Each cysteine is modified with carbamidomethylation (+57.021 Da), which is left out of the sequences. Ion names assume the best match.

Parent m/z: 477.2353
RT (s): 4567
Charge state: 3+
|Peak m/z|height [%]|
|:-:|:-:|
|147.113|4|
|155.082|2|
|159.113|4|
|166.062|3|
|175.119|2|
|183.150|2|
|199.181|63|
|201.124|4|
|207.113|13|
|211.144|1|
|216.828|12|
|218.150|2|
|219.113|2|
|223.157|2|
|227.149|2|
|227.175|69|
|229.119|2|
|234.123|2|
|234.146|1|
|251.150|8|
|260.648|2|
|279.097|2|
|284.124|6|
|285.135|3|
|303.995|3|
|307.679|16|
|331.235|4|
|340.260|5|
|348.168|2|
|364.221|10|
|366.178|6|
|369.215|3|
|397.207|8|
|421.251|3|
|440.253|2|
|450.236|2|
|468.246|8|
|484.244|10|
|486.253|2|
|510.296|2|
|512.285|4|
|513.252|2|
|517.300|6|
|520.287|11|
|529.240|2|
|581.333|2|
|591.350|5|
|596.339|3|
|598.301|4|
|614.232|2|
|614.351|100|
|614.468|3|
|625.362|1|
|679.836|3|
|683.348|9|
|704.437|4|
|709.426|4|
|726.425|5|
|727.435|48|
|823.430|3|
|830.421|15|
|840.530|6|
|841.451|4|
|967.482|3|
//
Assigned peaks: 175.119 [y_1]; 520.287 [y_4]; 260.648 [y_4 2+]; 683.348 [y_5]; 830.421 [y_6]; 967.482 [y_7]; 484.244 [y_7 2+]; 598.301 [y_9 2+]; 679.836 [y_10 2+]; 207.113 [a_2]
Candidate sequences:
- AYDIHFYPTFR (confidence 90%)
Modifications: none
Explained intensity: 13%
Bond coverage: 7 of 10
Protein: Sulfhydryl oxidase (QSOX2, E1BBS6)
Location: 256-266
Taxon: Bos taurus

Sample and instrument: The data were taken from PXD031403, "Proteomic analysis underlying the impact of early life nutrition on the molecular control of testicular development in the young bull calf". The specimen is from Bos taurus. Conditions of this sample: material: testes parenchyma. The peptides result from digestion with trypsin. The peptide ions were fragmented by HCD; the mass spectrometer was Q Exactive.